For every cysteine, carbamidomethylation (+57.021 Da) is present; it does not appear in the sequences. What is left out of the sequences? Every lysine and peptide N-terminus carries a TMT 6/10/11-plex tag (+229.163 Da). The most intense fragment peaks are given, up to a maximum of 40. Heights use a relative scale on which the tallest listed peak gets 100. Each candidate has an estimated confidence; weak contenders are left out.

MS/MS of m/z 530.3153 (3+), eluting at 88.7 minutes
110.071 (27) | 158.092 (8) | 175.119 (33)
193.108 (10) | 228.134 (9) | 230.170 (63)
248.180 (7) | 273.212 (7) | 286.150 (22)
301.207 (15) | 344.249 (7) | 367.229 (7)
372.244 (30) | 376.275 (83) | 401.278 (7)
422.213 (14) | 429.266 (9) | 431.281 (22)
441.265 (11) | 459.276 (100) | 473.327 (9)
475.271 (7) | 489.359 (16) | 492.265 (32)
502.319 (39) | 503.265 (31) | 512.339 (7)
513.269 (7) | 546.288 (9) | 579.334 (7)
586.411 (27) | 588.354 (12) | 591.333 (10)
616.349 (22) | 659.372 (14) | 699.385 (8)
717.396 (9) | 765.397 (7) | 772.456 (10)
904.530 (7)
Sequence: EGSITQGTPLK
P(correct): 99%
Chemical formula: C64[13C]8H123N15[15N]2O22 | Backbone bonds with an ion: 6 of 10 | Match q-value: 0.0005 | Precursor neutral mass: 1587.924 Da
Assignments:
ion	m/z
intact tag	230.170
y1	376.275
a3	475.271
y2	489.359
b3	503.265
y3	586.411
a4	588.354
b4	616.349
b5-H2O	699.385
b5	717.396

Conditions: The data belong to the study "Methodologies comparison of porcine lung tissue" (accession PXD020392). The material is from Sus scrofa domesticus. Experimental condition: material: lung tissue; tmt mix: control and hydrogen sulfide inhalation lung samples; fraction: fraction 4. Digestion: trypsin. These are HCD spectra acquired on Orbitrap Fusion Lumos.